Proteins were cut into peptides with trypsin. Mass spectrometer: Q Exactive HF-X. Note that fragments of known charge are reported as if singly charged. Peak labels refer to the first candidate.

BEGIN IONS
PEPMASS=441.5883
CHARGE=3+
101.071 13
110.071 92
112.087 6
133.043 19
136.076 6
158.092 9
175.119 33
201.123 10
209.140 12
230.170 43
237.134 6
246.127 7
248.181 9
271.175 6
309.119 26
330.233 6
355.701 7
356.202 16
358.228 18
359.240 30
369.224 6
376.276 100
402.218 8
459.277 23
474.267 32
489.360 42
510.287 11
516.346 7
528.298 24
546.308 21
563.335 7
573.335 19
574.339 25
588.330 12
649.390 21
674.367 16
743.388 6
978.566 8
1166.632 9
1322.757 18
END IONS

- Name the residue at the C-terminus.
  The residue is lysine (K).

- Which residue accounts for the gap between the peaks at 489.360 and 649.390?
  Observed difference: 160.030. Matching residue: cysteine (C) with carbamidomethylation. Residue mass: 160.031.

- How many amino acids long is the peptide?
  Peptide length = 7 residues.

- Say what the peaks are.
  Q immonium 101.07 | C(cam) immonium 133.04 | tag ion 230.17 | a(1) 330.23 | b(1) 358.23 | y(1) 376.28 | b(2) 459.28 | y(6)-H2O²⁺ 474.27 | y(2) 489.36 | b(3)-H2O 528.30 | b(3) 546.31 | y(3) 649.39 | b(4) 674.37 | parent 1322.76

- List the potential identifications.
  * [TMT6plex]-QTSQC[Carbamidomethyl]LK[TMT6plex] (99%)

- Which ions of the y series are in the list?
  y1, y2 and y3.